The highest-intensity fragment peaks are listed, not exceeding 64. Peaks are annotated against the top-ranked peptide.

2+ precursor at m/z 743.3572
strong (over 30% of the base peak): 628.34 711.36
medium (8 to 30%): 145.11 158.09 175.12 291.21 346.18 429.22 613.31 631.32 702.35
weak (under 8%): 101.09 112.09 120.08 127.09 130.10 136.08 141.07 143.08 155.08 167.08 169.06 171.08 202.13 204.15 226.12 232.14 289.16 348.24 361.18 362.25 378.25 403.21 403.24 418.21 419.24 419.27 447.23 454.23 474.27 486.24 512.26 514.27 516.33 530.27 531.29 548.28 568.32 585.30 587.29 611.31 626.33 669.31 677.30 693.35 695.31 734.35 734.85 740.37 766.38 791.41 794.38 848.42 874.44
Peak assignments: 175.12 [y1+]; 361.18 [y3+]; 474.27 [y4+]; 531.29 [y5+]; 628.34 [y6+]; 791.41 [y7+]; 232.14 [b1+]; 289.16 [b2+]; 346.18 [b3+]; 447.23 [b4+]; 548.28 [b5+]; 695.31 [b6+]; 158.09 [y1-NH3+]; 611.31 [y6-NH3+]; 874.44 [y8-CH4SO+]; 429.22 [b4-H2O+]; 530.27 [b5-H2O+]; 631.32 [b6-CH4SO+]; 677.30 [b6-H2O+]; 794.38 [b7-CH4SO+]; 204.15 [a1+]; 419.24 [a4+]; 711.36 [p-CH4SO++]; 734.35 [p-H2O++]; 454.23 [internal PGIAD]; 112.09 [R-NH3 immonium]; 136.08 [Y immonium]; 145.11 [tag ion]; 734.85 [p-H2O++ 13C]
Hits:
- [iTRAQ4plex]-SGGTTM[Oxidation]YPGIADR - confident, 99%
Chemical formula: C59[13C]3H100N17[15N]O22S
Intensity explained: 64%
Bond coverage: 11 of 12
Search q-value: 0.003
Precursor neutral mass: 1484.700 Da

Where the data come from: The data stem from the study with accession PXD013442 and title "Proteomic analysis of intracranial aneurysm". The sample comes from Homo sapiens. Sample conditions: material: brain vessel tissue; groups in itraq mix: control and three intracranial aneurysm subgroups (pooled). The peptides result from digestion with trypsin. Mass spectrometer LTQ Orbitrap, fragmentation HCD.